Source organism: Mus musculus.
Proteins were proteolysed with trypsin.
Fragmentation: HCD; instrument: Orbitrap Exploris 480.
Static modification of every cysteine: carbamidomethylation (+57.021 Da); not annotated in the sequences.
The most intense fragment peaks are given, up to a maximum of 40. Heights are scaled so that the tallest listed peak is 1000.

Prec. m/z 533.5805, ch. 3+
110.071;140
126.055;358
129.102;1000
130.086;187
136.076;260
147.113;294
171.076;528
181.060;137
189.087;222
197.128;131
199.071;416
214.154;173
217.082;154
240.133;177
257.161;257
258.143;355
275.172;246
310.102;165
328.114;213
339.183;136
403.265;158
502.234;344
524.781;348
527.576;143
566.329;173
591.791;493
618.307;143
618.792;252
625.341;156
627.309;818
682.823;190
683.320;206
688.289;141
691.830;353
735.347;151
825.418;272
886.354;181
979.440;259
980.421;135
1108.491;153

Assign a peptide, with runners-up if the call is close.
ESEASREDEYKQK - near certain, 99%

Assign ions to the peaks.
y1-H2O = 129.102, y10²⁺ = 627.309, y9²⁺ = 591.791, b2-H2O = 199.071, y2-NH3 = 258.143, y11²⁺ = 691.830, y1 = 147.113, imm Y = 136.076, y2-H2O = 257.161, y10-NH3²⁺ = 618.792, y2 = 275.172, a2 = 189.087, b3-H2O = 328.114, y11-NH3²⁺ = 683.320, y11-H2O²⁺ = 682.823, y1-NH3 = 130.086, b8-H2O = 886.354, y4 = 566.329, y3 = 403.265, b2 = 217.082, y12²⁺ = 735.347, precursor-H2O³⁺ = 527.576, y10-H2O²⁺ = 618.307, y5-H2O²⁺ = 339.183

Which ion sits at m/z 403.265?
The peak at m/z 403.265 is assigned to y3, which represents the last 3 residues (KQK), charge 1+.

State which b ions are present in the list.
b2.